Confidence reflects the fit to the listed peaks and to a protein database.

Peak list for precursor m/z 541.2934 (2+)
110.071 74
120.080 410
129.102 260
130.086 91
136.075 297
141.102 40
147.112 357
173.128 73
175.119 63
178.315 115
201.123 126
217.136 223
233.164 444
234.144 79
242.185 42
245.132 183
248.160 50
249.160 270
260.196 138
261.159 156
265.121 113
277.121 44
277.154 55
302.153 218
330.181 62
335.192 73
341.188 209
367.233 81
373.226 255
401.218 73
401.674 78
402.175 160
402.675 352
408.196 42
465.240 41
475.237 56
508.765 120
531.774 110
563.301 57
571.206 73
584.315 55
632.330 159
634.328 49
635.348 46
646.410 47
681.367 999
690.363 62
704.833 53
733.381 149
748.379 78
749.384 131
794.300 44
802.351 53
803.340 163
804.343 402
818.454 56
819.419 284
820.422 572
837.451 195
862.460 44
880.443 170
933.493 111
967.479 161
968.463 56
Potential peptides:
#1 MIGVPPSQPR - strong
Modifications: none | Chemical formula: C47H80N14O13S | Monoisotopic mass: 1080.5750 Da | Matched intensity: 32% | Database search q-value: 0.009 | Measured neutral mass: 1080.572 Da | Residues whose order the peaks leave open: M1-I2, P6-P9
Interpreted peaks:
y6	681.367
y8-NH3	820.422
a4	373.226
a2	217.136
b3	302.153
y6++	341.188
y8	837.451
b2	245.132
int(IGVP)	367.233
b4	401.218
y1	175.119
y5	584.315

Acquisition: Organisms in this study: Yarrowia lipolytica and Rhodotorula toruloides. Conditions of this sample: strain: IFO0880; material: cells; method: label-free data-dependent acquisition, Orbitrap Fusion Lumos. Protein cleavage by trypsin. Method used for fragmentation: HCD.